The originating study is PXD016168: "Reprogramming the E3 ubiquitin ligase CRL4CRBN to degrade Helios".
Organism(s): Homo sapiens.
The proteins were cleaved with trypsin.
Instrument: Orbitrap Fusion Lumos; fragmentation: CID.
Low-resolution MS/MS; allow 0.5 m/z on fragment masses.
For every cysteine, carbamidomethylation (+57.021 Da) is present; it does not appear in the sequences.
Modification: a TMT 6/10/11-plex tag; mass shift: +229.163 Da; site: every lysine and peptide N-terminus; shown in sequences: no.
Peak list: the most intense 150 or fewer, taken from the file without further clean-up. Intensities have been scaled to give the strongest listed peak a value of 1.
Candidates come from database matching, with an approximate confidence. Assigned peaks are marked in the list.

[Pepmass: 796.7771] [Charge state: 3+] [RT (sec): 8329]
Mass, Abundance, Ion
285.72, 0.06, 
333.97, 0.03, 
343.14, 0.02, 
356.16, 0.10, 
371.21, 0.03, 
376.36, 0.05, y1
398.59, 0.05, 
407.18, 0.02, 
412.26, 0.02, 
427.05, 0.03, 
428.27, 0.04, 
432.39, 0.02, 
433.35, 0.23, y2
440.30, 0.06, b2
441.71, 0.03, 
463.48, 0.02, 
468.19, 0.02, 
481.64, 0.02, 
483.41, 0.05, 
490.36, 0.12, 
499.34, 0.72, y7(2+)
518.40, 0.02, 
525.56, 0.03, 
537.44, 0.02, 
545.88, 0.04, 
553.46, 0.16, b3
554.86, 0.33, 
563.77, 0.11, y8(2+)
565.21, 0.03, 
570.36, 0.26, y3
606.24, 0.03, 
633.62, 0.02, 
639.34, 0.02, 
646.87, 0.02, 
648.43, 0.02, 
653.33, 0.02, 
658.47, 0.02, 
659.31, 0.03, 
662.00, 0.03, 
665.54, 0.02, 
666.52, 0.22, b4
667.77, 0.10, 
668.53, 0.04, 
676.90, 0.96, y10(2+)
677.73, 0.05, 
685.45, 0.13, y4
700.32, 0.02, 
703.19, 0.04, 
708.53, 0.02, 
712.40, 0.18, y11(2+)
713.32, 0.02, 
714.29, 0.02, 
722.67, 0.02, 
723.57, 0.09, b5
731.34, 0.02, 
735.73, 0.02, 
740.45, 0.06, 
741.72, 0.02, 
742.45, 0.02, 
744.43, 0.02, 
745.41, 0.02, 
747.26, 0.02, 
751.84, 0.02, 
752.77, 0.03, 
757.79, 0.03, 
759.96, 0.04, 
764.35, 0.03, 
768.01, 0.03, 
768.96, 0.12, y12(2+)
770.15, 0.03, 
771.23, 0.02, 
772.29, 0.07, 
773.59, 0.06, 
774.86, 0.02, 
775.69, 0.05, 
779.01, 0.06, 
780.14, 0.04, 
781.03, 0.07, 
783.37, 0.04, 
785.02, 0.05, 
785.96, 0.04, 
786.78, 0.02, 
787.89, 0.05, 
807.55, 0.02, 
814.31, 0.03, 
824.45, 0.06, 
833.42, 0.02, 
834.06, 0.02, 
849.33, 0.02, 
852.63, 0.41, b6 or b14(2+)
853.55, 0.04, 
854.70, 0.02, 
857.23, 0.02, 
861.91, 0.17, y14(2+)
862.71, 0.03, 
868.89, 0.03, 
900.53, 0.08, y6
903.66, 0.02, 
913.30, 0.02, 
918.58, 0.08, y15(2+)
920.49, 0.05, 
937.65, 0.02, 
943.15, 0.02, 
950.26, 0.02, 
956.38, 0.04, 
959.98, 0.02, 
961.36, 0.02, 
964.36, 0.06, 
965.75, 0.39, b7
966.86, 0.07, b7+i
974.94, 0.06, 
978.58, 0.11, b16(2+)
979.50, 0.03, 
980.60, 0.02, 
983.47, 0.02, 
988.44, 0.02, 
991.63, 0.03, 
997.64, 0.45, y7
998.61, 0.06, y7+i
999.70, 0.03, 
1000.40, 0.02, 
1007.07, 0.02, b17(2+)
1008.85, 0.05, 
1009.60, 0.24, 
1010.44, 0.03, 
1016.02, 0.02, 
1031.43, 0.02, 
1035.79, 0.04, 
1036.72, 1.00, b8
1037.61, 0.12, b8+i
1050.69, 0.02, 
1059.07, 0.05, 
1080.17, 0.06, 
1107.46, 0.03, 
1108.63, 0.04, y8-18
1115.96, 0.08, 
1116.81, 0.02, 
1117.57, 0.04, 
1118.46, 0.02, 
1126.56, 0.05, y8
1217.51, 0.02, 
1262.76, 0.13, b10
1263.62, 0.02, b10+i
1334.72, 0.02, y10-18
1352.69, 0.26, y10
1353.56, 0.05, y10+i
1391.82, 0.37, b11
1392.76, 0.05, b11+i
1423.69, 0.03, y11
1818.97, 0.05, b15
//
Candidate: PLLIGELAPEEPSQDHGK (0.99)
Elemental formula: C101[13C]8H176N24[15N]2O33 | Precursor error: -0.3 ppm | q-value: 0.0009 | Source protein: Acyl-CoA 6-desaturase (FADS2, O95864) | Organism: Homo sapiens | Neutral mass: 2387.309 Da | Residues whose order the peaks leave open: P1-L2, P9-E10, S13-Q14